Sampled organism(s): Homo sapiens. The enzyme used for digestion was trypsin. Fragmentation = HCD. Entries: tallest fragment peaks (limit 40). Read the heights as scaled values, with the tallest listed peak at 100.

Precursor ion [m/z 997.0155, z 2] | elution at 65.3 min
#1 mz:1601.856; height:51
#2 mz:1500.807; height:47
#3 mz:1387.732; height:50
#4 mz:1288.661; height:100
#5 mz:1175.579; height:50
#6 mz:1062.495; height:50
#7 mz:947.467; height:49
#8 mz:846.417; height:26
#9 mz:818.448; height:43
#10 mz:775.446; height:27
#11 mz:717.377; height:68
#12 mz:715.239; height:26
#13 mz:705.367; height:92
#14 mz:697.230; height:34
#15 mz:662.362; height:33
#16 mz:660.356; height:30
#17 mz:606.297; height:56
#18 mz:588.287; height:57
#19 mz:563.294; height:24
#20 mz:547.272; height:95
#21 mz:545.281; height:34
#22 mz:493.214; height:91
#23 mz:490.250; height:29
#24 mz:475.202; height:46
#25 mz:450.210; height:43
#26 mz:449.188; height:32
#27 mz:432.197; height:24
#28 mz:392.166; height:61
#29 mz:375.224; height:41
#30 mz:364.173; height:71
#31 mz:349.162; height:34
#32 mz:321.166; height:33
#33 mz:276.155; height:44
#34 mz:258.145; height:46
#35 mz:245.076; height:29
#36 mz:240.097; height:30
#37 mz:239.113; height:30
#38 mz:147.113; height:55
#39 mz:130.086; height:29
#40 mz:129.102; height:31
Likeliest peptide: (+43.01)-PNHTLVLLDTEGLGDVEK (prob. 0.99)
Molecular formula: C86H141N23O31
Mass error: +0.0 ppm
Explained intensity: 78%
Bond coverage: 15 of 17
Observed mass: 1992.016 Da
Stretches of unproven order: P1-H3
Fragment matches:
#1 mz:1601.856; height:51; ann:y15
#2 mz:1500.807; height:47; ann:y14
#3 mz:1387.732; height:50; ann:y13
#4 mz:1288.661; height:100; ann:y12
#5 mz:1175.579; height:50; ann:y11
#6 mz:1062.495; height:50; ann:y10
#7 mz:947.467; height:49; ann:y9
#8 mz:846.417; height:26; ann:y8
#9 mz:818.448; height:43; ann:b7
#10 mz:775.446; height:27; ann:n/a
#11 mz:717.377; height:68; ann:y7
#12 mz:715.239; height:26; ann:n/a
#13 mz:705.367; height:92; ann:b6
#14 mz:697.230; height:34; ann:n/a
#15 mz:662.362; height:33; ann:n/a
#16 mz:660.356; height:30; ann:y6
#17 mz:606.297; height:56; ann:b5
#18 mz:588.287; height:57; ann:y11^2+
#19 mz:563.294; height:24; ann:n/a
#20 mz:547.272; height:95; ann:y5
#21 mz:545.281; height:34; ann:n/a
#22 mz:493.214; height:91; ann:b4
#23 mz:490.250; height:29; ann:y4
#24 mz:475.202; height:46; ann:b4-H2O
#25 mz:450.210; height:43; ann:n/a
#26 mz:449.188; height:32; ann:n/a
#27 mz:432.197; height:24; ann:n/a
#28 mz:392.166; height:61; ann:b3
#29 mz:375.224; height:41; ann:y3
#30 mz:364.173; height:71; ann:a3
#31 mz:349.162; height:34; ann:n/a
#32 mz:321.166; height:33; ann:n/a
#33 mz:276.155; height:44; ann:y2
#34 mz:258.145; height:46; ann:y2-H2O
#35 mz:245.076; height:29; ann:n/a
#36 mz:240.097; height:30; ann:n/a
#37 mz:239.113; height:30; ann:int HT
#38 mz:147.113; height:55; ann:y1
#39 mz:130.086; height:29; ann:y1-NH3
#40 mz:129.102; height:31; ann:y1-H2O